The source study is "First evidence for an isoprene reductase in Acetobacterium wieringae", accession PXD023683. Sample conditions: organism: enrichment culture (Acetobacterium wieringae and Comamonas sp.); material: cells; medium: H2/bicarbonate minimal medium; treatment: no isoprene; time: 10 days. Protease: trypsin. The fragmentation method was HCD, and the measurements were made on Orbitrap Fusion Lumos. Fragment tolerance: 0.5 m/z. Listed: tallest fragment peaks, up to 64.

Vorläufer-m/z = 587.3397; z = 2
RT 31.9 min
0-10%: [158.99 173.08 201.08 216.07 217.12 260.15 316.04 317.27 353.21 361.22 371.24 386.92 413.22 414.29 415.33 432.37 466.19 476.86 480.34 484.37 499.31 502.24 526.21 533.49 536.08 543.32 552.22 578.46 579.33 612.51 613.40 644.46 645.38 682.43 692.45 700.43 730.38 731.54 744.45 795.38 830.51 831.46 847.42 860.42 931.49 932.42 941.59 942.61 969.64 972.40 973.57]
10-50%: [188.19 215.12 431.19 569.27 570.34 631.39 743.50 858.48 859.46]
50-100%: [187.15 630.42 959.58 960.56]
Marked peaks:
187.15	a2
215.12	b2
260.15	y2
361.22	y3
413.22	b4-H2O
414.29	y4-H2O
431.19	b4
526.21	b5-H2O
630.42	y6
631.39	y6 iso1
743.50	y7
744.45	y7 iso1
795.38	b8-H2O
858.48	y8
941.59	y9-H2O
942.61	y9-H2O iso1
959.58	y9
960.56	y9 iso1
Best match: TITDIPTATLK [very strong]
Calculated monoisotopic mass: 1172.6653 Da | Intensity explained: 64% | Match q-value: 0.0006 | Neutral mass: 1172.665 Da | Order not shown by the fragments: T1-I2, P6-A8, L10-K11